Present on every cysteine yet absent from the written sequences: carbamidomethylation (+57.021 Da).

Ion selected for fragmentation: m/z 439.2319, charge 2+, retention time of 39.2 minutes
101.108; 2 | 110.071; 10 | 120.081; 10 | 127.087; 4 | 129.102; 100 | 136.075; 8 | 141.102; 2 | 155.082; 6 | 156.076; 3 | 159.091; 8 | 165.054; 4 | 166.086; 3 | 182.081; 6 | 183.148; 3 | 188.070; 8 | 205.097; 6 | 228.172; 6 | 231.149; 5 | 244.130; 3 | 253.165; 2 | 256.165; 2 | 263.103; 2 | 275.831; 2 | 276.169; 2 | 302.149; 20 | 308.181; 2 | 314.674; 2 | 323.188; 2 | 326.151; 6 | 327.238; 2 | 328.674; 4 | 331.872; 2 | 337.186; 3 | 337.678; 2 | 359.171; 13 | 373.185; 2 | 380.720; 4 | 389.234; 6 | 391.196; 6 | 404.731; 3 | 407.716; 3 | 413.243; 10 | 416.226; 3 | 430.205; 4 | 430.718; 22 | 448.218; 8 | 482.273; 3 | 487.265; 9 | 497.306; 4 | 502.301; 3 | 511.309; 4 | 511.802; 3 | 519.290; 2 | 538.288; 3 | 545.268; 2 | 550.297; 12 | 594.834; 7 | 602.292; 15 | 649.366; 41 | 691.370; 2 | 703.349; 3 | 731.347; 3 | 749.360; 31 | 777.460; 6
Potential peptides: {"KFDKGPW": "99%"}
Modified residues: none | Molecular formula: C43H60N10O10 | Precursor mass error: -0.2 ppm | Share of listed intensity explained: 34% | Bond coverage: 6 of 6 | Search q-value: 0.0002 | From protein: NADH dehydrogenase [ubiquinone] 1 alpha subcomplex subunit 10, mitochondrial (NDUFA10, O95299) | Location: 277-283 | Protein's organism: Homo sapiens | Neutral mass: 876.449 Da | Residues the ladder does not order: none
Annotated peaks: a1 (101.108), F immonium (120.081), W immonium (159.091), y1 (205.097), b2 (276.169), y2 (302.149), b6-17^2+ (328.674), b6^2+ (337.186), y3 (359.171), b3-18 (373.185), b3 (391.196), prec-17^2+ (430.718), FDKG internal (448.218), y4 (487.265), b4 (519.290), y5 (602.292), y6-18 (731.347), y6 (749.360)

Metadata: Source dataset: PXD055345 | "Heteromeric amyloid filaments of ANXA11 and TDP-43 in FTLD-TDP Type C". Taxonomy: Homo sapiens. Conditions of this sample: material: prefrontal cortex, sarkosyl-insoluble filament extract; clinical group: FTLD-TDP type C; extract: sarkosyl-insoluble, chymotrypsin digest; fraction: 3. The protease used was chymotrypsin. Fragmentation: HCD; instrument: Q Exactive Plus.